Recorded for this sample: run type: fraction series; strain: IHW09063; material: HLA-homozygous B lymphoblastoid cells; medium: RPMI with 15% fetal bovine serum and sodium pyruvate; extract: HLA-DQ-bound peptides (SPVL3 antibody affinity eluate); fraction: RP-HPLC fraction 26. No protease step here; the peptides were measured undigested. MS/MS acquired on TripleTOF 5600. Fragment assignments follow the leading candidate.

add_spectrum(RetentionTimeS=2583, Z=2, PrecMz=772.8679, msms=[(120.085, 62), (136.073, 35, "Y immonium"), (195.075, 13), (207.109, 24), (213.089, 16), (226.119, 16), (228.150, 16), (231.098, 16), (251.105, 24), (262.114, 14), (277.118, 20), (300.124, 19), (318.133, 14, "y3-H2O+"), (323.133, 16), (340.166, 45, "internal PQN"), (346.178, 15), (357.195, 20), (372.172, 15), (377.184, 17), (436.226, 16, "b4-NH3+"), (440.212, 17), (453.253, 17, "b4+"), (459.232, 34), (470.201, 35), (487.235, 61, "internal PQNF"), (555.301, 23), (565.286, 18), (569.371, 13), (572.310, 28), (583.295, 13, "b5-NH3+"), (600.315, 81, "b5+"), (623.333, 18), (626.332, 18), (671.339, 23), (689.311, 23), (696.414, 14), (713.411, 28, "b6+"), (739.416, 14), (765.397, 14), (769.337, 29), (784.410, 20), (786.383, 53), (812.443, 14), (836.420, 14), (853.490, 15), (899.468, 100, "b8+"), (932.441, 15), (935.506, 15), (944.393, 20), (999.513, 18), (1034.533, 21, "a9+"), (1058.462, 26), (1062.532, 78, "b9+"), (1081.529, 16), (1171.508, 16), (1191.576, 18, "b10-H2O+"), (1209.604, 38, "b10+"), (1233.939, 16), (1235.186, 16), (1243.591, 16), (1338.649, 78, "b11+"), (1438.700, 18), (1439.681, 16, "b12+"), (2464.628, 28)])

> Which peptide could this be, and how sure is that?
IPQNFIADYFETS (confidence 0.99)

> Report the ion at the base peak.
Ion: b8+. m/z: 899.468. Corresponds to the first 8 residues (IPQNFIAD), charge 1+.

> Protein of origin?
C-C motif chemokine 3-like 1 (CCL3L1, P16619), residues 43 to 55 (not unique: other genes encoding it, 1).

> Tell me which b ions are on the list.
b4, b5, b6, b8, b9, b10, b11 and b12.

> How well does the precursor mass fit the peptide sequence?
Computed m/z 772.8670, giving +1.1 ppm error.